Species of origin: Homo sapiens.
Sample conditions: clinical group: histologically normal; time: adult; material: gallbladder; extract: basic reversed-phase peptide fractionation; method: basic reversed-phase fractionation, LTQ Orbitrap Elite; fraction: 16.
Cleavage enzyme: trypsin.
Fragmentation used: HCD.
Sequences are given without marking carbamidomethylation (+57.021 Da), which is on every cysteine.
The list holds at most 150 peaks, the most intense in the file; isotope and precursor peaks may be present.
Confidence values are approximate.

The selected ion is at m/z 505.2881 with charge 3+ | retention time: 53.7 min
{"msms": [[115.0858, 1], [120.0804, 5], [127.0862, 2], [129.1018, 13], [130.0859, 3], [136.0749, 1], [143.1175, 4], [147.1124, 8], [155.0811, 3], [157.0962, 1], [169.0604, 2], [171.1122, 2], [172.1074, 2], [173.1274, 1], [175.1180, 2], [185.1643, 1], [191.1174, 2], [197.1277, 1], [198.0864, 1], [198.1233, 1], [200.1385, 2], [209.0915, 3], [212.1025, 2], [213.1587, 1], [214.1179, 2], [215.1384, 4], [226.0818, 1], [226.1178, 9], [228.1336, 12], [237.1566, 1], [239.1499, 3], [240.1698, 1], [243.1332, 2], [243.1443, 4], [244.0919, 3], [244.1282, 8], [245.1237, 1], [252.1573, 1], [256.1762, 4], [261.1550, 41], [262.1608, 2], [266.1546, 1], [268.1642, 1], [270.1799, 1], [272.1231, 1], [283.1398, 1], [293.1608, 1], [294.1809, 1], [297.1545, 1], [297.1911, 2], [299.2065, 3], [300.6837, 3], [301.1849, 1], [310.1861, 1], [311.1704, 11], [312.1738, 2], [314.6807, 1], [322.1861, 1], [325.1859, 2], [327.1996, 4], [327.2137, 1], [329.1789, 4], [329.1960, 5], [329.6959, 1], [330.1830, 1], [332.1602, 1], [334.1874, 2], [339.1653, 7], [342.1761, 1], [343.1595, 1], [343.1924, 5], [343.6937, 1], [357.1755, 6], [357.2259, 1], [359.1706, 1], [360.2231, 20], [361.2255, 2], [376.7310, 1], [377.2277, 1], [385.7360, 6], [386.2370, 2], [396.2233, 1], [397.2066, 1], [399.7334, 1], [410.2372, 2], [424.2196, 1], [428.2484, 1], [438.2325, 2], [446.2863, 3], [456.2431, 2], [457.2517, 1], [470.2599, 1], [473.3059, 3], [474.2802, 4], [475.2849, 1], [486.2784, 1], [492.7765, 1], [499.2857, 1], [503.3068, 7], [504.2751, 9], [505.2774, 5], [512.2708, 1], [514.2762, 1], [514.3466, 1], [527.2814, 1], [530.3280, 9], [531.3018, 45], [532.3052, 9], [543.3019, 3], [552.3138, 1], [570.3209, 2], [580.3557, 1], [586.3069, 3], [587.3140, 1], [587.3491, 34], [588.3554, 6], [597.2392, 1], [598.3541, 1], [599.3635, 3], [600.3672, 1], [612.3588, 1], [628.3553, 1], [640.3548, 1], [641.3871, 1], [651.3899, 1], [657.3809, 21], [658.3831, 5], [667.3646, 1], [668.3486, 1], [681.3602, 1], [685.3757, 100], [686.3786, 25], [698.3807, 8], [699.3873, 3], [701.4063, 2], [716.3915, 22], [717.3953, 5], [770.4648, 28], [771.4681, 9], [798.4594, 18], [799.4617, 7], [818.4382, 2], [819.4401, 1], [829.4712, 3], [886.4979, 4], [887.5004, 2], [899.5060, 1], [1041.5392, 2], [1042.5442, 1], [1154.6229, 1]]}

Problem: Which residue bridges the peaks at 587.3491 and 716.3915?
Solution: Observed 129.0424, residue mass 129.0426, matched to glutamate (E).

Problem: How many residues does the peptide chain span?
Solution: It has 15 residues.

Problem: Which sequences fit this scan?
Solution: VRAFGPGLEGGLVNK (confidence 99%)

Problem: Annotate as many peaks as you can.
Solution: 120.0804 (b2-NH3^2), 127.0862 (GP-CO internal), 129.1018 (y1-H2O), 130.0859 (y1-NH3), 143.1175 (GL-CO internal), 147.1124 (y1), 155.0811 (GP internal), 171.1122 (GL internal), 185.1643 (LV-CO internal), 212.1025 (GPG internal), 213.1587 (LV internal), 214.1179 (VN internal), 215.1384 (LE-CO internal), 226.0818 (EGG-H2O internal), 228.1336 (GGL internal), 237.1566 (y4^2), 239.1499 (b2-NH3), 243.1332 (LE internal), 243.1443 (y2-H2O), 244.0919 (EGG internal), 244.1282 (y2-NH3), 256.1762 (b2), 261.1550 (y2), 262.1608 (y2 13C), 266.1546 (b5^2), 268.1642 (PGL internal), 270.1799 (GLV internal), 294.1809 (y6^2), 310.1861 (b3-NH3), 314.6807 (b6^2), 325.1859 (GPGL internal), 327.1996 (LVN internal), 327.2137 (b3), 334.1874 (b7-H2O^2), 343.1924 (b7^2), 343.6937 (b7^2 13C), 357.1755 (GLEG internal), 359.1706 (FGPG internal), 360.2231 (y3), 361.2255 (y3 13C), 397.2066 (PGLE internal), 399.7334 (b8^2), 446.2863 (a4), 473.3059 (y4), 474.2802 (b4), 475.2849 (b4 13C), 499.2857 (precursor-H2O^3), 503.3068 (a5), 512.2708 (b11-H2O^2), 514.2762 (b5-NH3), 530.3280 (y5), 531.3018 (b5), 532.3052 (b5 13C), 570.3209 (y6-NH3), 587.3491 (y6), 588.3554 (y6 13C), 628.3553 (b6), 657.3809 (a7), 658.3831 (a7 13C), 667.3646 (b7-H2O), 668.3486 (b7-NH3), 685.3757 (b7), 686.3786 (b7 13C), 698.3807 (y7-H2O), 699.3873 (y7-H2O 13C), 716.3915 (y7), 717.3953 (y7 13C), 770.4648 (a8), 771.4681 (a8 13C), 798.4594 (b8), 799.4617 (b8 13C), 829.4712 (y8), 886.4979 (y9), 887.5004 (y9 13C), 1041.5392 (b11), 1042.5442 (b11 13C), 1154.6229 (b12)

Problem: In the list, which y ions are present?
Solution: y1, y2, y3, y4, y5, y6, y7, y8 and y9.

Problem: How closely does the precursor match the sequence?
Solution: Error +0.8 ppm vs. calculated m/z 505.2877.

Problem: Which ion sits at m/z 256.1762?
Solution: The peak at m/z 256.1762 is the ion b2, which here means the first 2 residues (VR), charge 1+.

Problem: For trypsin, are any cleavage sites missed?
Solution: The chain stayed uncut after R2, which makes 1.